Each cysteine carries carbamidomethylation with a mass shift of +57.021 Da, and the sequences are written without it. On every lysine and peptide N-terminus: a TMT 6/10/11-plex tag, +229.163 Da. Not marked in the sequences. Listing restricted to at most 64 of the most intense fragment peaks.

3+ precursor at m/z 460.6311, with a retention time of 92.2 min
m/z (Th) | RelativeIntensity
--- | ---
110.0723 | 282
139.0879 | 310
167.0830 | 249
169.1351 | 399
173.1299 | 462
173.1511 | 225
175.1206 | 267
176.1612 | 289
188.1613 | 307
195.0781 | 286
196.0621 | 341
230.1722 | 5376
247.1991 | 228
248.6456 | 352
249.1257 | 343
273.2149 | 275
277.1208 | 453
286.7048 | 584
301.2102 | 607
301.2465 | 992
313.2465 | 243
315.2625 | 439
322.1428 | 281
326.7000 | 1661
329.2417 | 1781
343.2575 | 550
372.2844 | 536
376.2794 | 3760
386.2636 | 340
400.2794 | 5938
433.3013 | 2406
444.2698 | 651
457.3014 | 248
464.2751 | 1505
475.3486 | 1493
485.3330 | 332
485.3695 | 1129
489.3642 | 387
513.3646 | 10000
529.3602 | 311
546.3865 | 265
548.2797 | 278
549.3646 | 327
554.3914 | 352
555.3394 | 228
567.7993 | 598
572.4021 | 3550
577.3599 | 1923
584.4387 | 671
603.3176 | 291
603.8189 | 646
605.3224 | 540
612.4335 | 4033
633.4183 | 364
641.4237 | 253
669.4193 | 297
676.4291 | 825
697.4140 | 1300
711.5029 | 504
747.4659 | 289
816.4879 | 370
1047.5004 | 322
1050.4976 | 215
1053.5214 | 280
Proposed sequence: AYIVASLGK (prob. 0.99)
Modified residues: only the fixed ones
Precursor mass error: +9.0 ppm
Share of listed intensity explained: 28%
Cleavages seen: 8 of 8
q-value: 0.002
Taxon: Desulfitobacterium hafniense
Observed mass: 1378.871 Da
Order not fixed by the main ion series: none
Peak assignments: cleaved tag (230.1722) | y1 (376.2794) | y2 (433.3013) | b3 (577.3599) | b2 (464.2751) | b4 (676.4291) | b1 (301.2102) | b6-18 (816.4879) | y4 (633.4183) | a3 (549.3646) | y3-17 (529.3602) | b5 (747.4659) | a1 (273.2149) | y3 (546.3865)

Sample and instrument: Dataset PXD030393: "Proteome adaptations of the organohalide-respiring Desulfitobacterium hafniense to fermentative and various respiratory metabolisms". The sample derives from Desulfitobacterium hafniense DCB-2. The sample: strain: DCB-2; material: cells; extract: OFF-Gel peptide fraction; fraction: 12. For digestion, trypsin was used. Instrument and fragmentation method: Orbitrap Fusion Lumos, HCD.